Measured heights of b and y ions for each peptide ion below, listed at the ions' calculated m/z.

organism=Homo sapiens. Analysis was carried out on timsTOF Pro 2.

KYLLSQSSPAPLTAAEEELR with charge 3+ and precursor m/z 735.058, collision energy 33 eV
564.80 100 y_10^2+
675.33 74 y_5
643.36 47 b_12^2+
586.82 42 b_11^2+
648.84 40 y_12^2+
459.73 36 y_8^2+
1075.58 32 b_10
899.96 29 y_17^2+
1386.76 29 b_13
820.46 29 b_7
546.29 28 y_4
817.41 27 y_7
600.32 27 y_11^2+
693.89 27 b_13^2+
1031.54 25 y_9
605.37 23 b_5
746.37 23 y_6
918.45 21 y_8
1285.72 21 b_12
1128.59 21 y_10
1199.63 19 y_11
907.49 17 b_8
1296.68 8 y_12

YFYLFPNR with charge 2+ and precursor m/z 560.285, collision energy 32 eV
646.37 100 y_5
587.29 63 b_4
533.28 58 y_4
809.43 50 y_6
956.50 50 y_7
311.14 43 b_2
474.20 29 b_3
386.21 28 y_3

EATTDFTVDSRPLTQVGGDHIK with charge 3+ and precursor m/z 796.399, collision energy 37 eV
704.39 100 y_13^2+
935.49 72 y_17^2+
861.96 68 y_16^2+
993.01 64 y_18^2+
761.90 56 y_14^2+
582.82 55 y_11^2+
725.39 53 y_7
665.28 52 b_6
363.20 47 y_7^2+
766.33 45 b_7
1129.57 42 y_21^2+
811.44 36 y_15^2+
427.23 36 y_8^2+
626.33 35 y_6
954.50 31 y_9
1121.04 30 b_21^2+
403.18 26 b_4
1164.64 26 y_11
865.39 25 b_8
660.87 24 y_12^2+
569.30 24 y_5
518.21 23 b_5
1043.53 21 y_19^2+
1094.06 20 y_20^2+
853.45 17 y_8
980.42 16 b_9
477.75 15 y_9^2+
397.26 14 y_3
1433.69 9 b_13
302.13 7 b_3

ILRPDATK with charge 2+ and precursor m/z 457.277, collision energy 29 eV
687.38 100 y_6
595.36 99 b_5
767.44 89 b_7
800.46 82 y_7
666.39 66 b_6

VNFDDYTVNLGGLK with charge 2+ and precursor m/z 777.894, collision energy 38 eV
374.24 100 y_4
700.44 66 y_7
487.32 64 y_5
754.30 63 b_6
801.48 59 y_8
601.37 53 y_6
214.12 43 b_2
591.24 41 b_5
1194.60 39 y_11
964.55 37 y_9
476.21 33 b_4
1341.67 31 y_12
1079.57 27 y_10
1238.57 25 b_11
954.42 16 b_8
1181.55 10 b_10

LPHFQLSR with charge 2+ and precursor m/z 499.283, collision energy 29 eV
503.29 100 y_4
787.42 53 y_6
650.36 53 y_5
375.24 49 y_3
348.20 33 b_3
623.33 27 b_5
262.15 16 y_2
884.47 14 y_7
736.41 14 b_6

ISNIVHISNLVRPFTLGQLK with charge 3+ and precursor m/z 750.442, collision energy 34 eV
736.93 100 y_13^2+
527.32 46 b_5
1068.62 43 y_19^2+
428.25 41 b_4
911.54 39 y_16^2+
995.57 33 b_18^2+
1025.10 30 y_18^2+
315.17 29 b_3
862.00 28 y_15^2+
903.53 24 y_8
777.46 15 b_7
664.38 14 b_6
1052.11 9 b_19^2+

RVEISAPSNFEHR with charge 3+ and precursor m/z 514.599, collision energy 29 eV
656.37 100 b_6
479.23 88 y_8^2+
385.22 81 b_3
702.33 77 y_5
789.36 70 y_6
585.34 68 b_5
886.42 64 y_7
312.18 56 y_2
498.30 49 b_4
443.71 48 y_7^2+
294.65 43 y_4^2+
441.22 34 y_3
840.46 27 b_8
588.29 21 y_4
954.50 20 b_9

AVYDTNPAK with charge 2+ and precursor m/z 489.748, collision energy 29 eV
315.20 100 y_3
530.29 96 y_5
761.35 77 b_7
645.32 76 y_6
808.38 58 y_7
907.45 34 y_8

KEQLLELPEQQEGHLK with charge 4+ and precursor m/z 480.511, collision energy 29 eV
454.28 100 y_4
499.29 79 b_4
612.37 77 b_5
533.27 71 y_9^2+
733.38 61 b_12^2+
583.32 57 y_5
839.44 57 y_7
711.38 51 y_6
741.41 48 b_6
830.42 47 b_14^2+
854.50 36 b_7
968.48 32 y_8